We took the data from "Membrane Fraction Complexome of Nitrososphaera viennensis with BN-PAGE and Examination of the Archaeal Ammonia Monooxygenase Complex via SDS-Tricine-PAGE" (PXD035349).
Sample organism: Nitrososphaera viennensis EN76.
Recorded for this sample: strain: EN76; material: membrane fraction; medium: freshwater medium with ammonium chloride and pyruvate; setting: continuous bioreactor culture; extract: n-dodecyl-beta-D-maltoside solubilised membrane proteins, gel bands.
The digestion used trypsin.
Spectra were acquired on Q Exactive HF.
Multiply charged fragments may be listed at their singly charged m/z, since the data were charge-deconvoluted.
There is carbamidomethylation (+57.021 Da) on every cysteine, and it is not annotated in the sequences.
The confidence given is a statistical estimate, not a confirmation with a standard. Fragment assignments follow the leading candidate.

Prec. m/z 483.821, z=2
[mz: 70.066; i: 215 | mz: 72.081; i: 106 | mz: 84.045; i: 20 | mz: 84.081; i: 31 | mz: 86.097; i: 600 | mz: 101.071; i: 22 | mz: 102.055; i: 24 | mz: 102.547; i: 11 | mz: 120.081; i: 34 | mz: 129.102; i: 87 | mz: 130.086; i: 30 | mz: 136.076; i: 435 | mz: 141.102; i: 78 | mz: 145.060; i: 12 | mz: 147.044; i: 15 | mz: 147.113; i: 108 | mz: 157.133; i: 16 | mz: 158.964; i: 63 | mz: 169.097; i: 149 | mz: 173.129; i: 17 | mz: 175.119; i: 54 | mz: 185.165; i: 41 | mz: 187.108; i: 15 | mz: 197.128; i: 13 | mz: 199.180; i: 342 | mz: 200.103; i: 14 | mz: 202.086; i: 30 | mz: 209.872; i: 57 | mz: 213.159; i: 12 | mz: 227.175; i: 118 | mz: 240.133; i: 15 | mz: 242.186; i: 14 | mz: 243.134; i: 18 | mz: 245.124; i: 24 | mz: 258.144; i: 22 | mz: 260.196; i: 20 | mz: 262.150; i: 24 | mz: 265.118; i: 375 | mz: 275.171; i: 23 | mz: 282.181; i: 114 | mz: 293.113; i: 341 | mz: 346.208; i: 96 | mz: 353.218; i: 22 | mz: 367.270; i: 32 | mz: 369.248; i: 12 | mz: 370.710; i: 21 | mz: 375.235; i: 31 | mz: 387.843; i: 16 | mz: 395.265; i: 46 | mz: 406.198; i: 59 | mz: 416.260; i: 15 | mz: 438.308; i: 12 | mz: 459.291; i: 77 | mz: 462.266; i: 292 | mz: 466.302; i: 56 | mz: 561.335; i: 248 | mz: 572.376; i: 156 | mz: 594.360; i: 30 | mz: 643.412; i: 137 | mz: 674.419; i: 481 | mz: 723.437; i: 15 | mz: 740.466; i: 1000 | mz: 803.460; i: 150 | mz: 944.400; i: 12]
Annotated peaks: 147.113 y(1), 275.171 y(2), 346.208 y(3), 459.291 y(4), 572.376 y(5), 643.412 y(6), 740.466 y(7), 227.175 b(2), 395.265 b(4), 129.102 y(1)-H2O, 130.086 y(1)-NH3, 258.144 y(2)-NH3, 723.437 y(7)-NH3, 199.180 a(2), 367.270 a(4), 141.102 int PA-CO, 169.097 int PA, 200.103 int AQ, 282.181 int LPA, 369.248 int ALIA, 466.302 int PALIA, 594.360 int PALIAQ, 70.066 imm. P, 84.045 imm. Q-NH3, 84.081 imm. K-NH3, 86.097 imm. L/I, 101.071 imm. Q
Putative peptide: ILPALIAQK
Confidence: high
PTMs: none; Elemental formula: C46H83N11O11; Intensity explained: 54%; Cleavages seen: 7 of 8; Source protein: Putative oxidoreductase, short chain dehydrogenase/reductase family (NVIE_012320, A0A060HJM9); Stretches of unproven order: none